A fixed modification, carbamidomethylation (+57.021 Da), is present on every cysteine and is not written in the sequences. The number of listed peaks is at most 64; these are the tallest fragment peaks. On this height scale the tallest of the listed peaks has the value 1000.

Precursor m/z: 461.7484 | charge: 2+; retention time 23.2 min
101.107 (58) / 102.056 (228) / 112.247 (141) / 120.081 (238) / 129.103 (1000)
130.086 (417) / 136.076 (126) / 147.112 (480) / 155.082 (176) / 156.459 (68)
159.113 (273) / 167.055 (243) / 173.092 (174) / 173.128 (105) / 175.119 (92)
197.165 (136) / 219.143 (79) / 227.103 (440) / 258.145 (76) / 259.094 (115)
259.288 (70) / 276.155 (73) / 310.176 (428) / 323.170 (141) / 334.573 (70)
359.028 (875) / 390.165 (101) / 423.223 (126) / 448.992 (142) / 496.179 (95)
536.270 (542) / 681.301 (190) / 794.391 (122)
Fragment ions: y1 (147.11) | y2 (276.16) | y3 (423.22) | y5 (681.30) | y6 (794.39) | y1-H2O (129.10) | y1-NH3 (130.09) | y2-H2O (258.15) | a1 (101.11) | immonium E (102.06) | immonium F (120.08)
Candidate peptides: {"KIEEFEK": 0.99}
Modified residues: none; Formula: C42H67N9O14; Monoisotopic mass: 921.4807 Da; Matched intensity: 39%; Bond coverage: 5 of 6; Protein: Phosphohexose mutase (TPE_2214, S6A1H9); Precursor neutral mass: 921.482 Da; Order not fixed by the main ion series: none

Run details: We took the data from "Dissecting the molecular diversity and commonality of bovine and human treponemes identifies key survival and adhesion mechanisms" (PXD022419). Sample conditions: organism: Treponema pedis; material: cell pellet. Proteolytic enzyme: trypsin. MS instrument: Q Exactive.